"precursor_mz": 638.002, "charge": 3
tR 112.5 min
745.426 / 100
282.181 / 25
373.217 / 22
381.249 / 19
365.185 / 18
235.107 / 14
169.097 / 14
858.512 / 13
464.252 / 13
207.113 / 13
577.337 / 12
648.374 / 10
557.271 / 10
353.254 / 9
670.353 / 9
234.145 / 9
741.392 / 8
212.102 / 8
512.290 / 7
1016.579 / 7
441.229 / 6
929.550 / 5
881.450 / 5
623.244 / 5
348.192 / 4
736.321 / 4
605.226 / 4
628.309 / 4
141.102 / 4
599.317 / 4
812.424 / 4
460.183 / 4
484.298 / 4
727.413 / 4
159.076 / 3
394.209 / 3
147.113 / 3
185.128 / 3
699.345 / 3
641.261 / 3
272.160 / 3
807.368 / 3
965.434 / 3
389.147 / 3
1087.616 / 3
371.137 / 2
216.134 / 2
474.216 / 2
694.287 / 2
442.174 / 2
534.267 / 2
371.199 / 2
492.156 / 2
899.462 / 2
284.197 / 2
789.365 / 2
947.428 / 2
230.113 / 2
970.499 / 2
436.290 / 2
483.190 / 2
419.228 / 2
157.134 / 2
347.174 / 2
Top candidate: YAIC[Dioxidation]SALAASALPALVMSK
Certainty: 90%
Next best: none
PTMs: dioxidation on C4 | Share of listed intensity explained: 76% | Cleavages seen: 15 of 18 | Protein's organism: Rattus norvegicus | Measured neutral mass: 1910.984 Da
Ion assignments: 141.102: internal PA-28, 147.113: y1, 157.134: internal AI-28, 159.076: internal SA, 169.097: internal PA, 185.128: internal AI, 207.113: a2, 212.102: internal AAS-18, 216.134: y2-18, 230.113: internal AAS, 234.145: y2, 235.107: b2, 272.160: internal SAL, 282.181: internal ALP, 284.197: internal ALV, 347.174: y3-18, 348.192: b3, 365.185: y3, 373.217: y7(2+), 381.249: internal PALV, 464.252: y4, 483.190: b4, 512.290: internal PALVM, 577.337: y5, 623.244: b6-18, 641.261: b6, 648.374: y6, 727.413: y7-18, 745.426: y7, 807.368: b8-18, 858.512: y8, 929.550: y9, 965.434: b10-18, 1016.579: y10, 1087.616: y11

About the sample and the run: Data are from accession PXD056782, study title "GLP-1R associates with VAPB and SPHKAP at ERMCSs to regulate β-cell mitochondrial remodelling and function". Sample organism: Rattus norvegicus. Sample conditions: material: beta cell line (insulinoma cells); extract: anti-FLAG co-immunoprecipitate, on-bead tryptic digest. The protease used was trypsin. Measured on Q Exactive (HCD).